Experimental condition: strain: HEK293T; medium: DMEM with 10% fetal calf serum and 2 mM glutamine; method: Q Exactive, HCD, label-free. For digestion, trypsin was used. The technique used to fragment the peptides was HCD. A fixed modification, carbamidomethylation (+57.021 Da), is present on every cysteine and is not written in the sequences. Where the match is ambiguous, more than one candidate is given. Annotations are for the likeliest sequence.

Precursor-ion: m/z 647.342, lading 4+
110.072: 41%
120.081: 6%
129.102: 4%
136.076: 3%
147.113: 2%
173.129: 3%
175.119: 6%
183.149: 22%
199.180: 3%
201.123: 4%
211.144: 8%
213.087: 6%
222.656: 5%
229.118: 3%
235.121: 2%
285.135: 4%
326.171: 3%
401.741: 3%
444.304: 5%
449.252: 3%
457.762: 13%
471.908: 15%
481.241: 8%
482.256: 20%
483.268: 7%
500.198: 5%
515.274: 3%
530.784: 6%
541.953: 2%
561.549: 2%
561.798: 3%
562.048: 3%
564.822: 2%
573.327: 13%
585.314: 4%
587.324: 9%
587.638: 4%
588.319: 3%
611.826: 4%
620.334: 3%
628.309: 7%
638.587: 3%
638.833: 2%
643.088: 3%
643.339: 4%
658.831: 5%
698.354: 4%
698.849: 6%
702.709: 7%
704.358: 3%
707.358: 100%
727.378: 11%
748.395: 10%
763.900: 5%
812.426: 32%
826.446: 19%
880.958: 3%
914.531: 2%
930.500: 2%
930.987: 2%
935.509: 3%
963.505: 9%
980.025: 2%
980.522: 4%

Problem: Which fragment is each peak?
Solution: {"immonium H": 110.072, "immonium F": 120.081, "internal-SI-CO": 173.129, "y1+": 175.119, "internal-PL-CO": 183.149, "internal-SI": 201.123, "internal-PL": 211.144, "b2-H2O+": 213.087, "y3++": 222.656, "internal-HP": 235.121, "internal-HF": 285.135, "b3-H2O+": 326.171, "y3+": 444.304, "y7-NH3++": 449.252, "y7++": 457.762, "y12+++": 471.908, "b4+": 481.241, "b8++": 482.256, "internal-PGTED": 500.198, "y8++": 515.274, "b9++": 530.784, "y14+++": 541.953, "y19++++": 561.549, "y19++++ 13C": 561.798, "y19++++ 13C2": 562.048, "b10++": 587.324, "y15+++": 587.638, "b5+": 628.309, "precursor-NH3++++": 643.088, "precursor-NH3++++ 13C": 643.339, "y11++": 658.831, "y12-H2O++": 698.354, "y12-NH3++": 698.849, "y18+++": 702.709, "y12++": 707.358, "b6+": 727.378, "y19+++": 748.395, "y13++": 763.900, "y14++": 812.426, "b7+": 826.446, "y15++": 880.958, "a8+": 935.509, "b8+": 963.505, "y17++": 980.025, "y17++ 13C": 980.522}

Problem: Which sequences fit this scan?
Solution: (+42.01)-TSIHFVVHPLPGTEDQLNDRLR
ID confidence: almost certain